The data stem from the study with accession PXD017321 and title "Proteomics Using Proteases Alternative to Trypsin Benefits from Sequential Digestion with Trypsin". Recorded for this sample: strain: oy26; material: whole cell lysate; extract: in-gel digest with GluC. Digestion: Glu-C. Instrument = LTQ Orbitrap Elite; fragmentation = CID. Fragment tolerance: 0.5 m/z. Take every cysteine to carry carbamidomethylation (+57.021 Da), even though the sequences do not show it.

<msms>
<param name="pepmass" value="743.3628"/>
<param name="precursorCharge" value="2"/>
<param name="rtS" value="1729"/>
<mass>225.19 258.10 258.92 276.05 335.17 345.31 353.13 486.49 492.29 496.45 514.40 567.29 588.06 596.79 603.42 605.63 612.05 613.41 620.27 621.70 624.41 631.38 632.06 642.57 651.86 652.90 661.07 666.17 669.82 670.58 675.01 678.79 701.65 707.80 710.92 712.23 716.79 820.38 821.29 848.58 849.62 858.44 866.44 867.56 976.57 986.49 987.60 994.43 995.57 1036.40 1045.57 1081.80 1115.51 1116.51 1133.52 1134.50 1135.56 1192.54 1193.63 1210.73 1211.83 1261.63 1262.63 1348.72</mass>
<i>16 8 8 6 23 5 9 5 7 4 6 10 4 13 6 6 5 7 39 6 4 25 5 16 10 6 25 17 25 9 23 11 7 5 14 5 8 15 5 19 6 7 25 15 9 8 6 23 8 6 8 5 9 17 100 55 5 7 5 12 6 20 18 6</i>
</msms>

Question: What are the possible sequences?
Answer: HSKPSETVKSEQE 99%

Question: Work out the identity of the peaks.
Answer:
276.05	y2
492.29	y4
620.27	y5
820.38	y7
1036.40	y9
1133.52	y10
567.29	y10^2+
1261.63	y11
631.38	y11^2+
1348.72	y12
675.01	y12^2+
225.19	b2
353.13	b3
866.44	b8
994.43	b9
1210.73	b11
669.82	b12^2+
258.10	y2-H2O
1115.51	y10-H2O
1116.51	y10-NH3
335.17	b3-H2O
976.57	b9-H2O
1192.54	b11-H2O
666.17	b6 or y12-H2O^2+
821.29	y7 isotope
867.56	b8 isotope
995.57	b9 isotope
1134.50	y10 isotope
1211.83	b11 isotope
1262.63	y11 isotope

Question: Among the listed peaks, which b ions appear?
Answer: b2, b3, b8, b9, b11 and b12.

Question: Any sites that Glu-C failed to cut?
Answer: Cleavage was missed after E6 and E11, for a total of 2.

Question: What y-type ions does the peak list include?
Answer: y2, y4, y5, y7, y9, y10, y11 and y12.